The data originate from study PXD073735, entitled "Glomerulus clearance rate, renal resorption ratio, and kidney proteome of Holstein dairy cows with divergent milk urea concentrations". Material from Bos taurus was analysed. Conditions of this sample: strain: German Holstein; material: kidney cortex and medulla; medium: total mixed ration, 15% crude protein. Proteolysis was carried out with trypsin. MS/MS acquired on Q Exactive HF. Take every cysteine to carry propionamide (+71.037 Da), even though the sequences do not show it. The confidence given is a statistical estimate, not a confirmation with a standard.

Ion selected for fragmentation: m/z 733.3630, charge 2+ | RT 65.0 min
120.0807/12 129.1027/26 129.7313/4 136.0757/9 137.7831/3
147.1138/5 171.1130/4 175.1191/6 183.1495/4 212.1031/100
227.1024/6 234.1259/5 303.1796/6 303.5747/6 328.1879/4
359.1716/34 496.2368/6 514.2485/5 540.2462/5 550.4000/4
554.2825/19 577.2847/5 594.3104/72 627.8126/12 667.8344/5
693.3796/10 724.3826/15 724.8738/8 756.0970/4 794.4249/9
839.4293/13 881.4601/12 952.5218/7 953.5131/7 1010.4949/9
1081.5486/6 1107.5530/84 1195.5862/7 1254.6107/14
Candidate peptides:
* PNFPESTVPGHAGR | 0.99
Mods: none
Molecular formula: C64H96N20O20
Calculated monoisotopic mass: 1464.7110 Da
Error: +0.3 ppm
Cleavages seen: 9 of 13
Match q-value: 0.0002
Precursor neutral mass: 1464.711 Da
Peptide ends: one end was not made by the enzyme
Order not shown by the fragments: P1-N2, P9-H11, A12-G13
Fragment ions:
120.0807: immonium F
175.1191: y1
212.1031: b2
227.1024: internal PE
303.1796: y3
359.1716: b3
514.2485: internal PESTV
554.2825: y11²⁺
577.2847: y6-NH3
594.3104: y6
627.8126: y12²⁺
693.3796: y7
794.4249: y8
881.4601: y9
1010.4949: y10
1107.5530: y11
1254.6107: y12